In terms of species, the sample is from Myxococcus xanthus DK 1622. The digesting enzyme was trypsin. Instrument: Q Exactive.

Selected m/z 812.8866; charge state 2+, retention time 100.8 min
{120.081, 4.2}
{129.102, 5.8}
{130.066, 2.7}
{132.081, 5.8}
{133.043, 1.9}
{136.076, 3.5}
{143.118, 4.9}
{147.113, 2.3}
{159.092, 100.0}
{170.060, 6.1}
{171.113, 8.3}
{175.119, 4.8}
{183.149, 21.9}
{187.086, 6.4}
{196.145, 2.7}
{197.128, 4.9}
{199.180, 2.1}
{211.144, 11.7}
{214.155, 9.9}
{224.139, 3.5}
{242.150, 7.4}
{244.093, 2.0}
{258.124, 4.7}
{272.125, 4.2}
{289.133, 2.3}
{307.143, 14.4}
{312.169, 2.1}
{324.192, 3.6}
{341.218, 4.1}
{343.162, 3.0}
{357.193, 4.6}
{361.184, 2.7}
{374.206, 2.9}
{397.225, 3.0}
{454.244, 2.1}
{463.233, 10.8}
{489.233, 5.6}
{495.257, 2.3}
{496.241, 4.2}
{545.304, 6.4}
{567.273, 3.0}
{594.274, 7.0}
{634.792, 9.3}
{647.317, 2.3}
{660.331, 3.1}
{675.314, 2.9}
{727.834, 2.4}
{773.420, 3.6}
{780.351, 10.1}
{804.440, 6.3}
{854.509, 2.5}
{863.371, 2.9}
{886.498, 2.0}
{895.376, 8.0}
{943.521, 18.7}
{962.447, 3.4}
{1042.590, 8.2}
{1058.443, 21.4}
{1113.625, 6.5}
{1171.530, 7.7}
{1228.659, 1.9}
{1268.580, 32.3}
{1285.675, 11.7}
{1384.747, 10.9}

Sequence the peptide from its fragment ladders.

At charge 2+, a precursor m/z of 812.8866 gives a neutral mass of 1623.759 Da.

y series, reading in from the C-terminus, initial value water plus a proton (19.018):
y1 147.113: +128.095 = K
y2 307.143: +160.030 = C(+57.02)
y? 463.233: +156.090 = a gap (could be R, or G + V, in either order)
y? 594.274: +131.041 = M
y? 780.351: +186.077 = W
y? 895.376: +115.025 = D
y? 1058.443: +163.067 = Y
y? 1171.530: +113.087 = L/I
y? 1268.580: +97.050 = P
The whole peptide (MH+) lies 356.19 above the last y ion, matching an unresolved gap

Take a proton (1.007) as the start and read the b series from the N-terminus:
b2 171.113: +170.106 = a gap (could be A + V, or G + L/I, in either order)
b3 357.193: +186.080 = W
b4 454.244: +97.051 = P

Reading, N- to C-terminus: (170.106 Da)WPLYDWM(156.090 Da)C[Carbamidomethyl]K (unresolved stretches are given as masses). I and L are not distinguished.

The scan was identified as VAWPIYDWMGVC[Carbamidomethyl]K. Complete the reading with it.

VA weighs 170.106, for the gap of 170.106.
GV weighs 156.090, for the gap of 156.090.
Its calculated mass is 1623.758 Da, and the precursor gives 1623.759.

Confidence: 99%
Fragment assignments:
m/z 147.11: y1
m/z 307.14: y2
m/z 463.23: y4
m/z 594.27: y5
m/z 780.35: y6
m/z 895.38: y7
m/z 1058.44: y8
m/z 1171.53: y9
m/z 1268.58: y10
m/z 634.79: y10++
m/z 727.83: y11++
m/z 171.11: b2
m/z 357.19: b3
m/z 454.24: b4
m/z 129.10: y1-H2O
m/z 289.13: y2-H2O
m/z 143.12: a2
m/z 183.15: int PI-CO
m/z 211.14: int PI
m/z 258.12: int AW
m/z 374.21: int PIY
m/z 397.23: int WPI
m/z 489.23: int PIYD
m/z 675.31: int PIYDW
m/z 133.04: imm(C(cam))
m/z 136.08: imm(Y)
m/z 159.09: imm(W)
Likely interfering peptide: QLVGDAVGLLDALGER (2+, m/z 813.45): y1 175.12, b2 242.15, b3 341.22, y3 361.18, y5 545.30, y6 660.33, y8 886.50, y9 943.52, y10 1042.59, y11 1113.63, y12 1228.66, y13 1285.68, y14 1384.75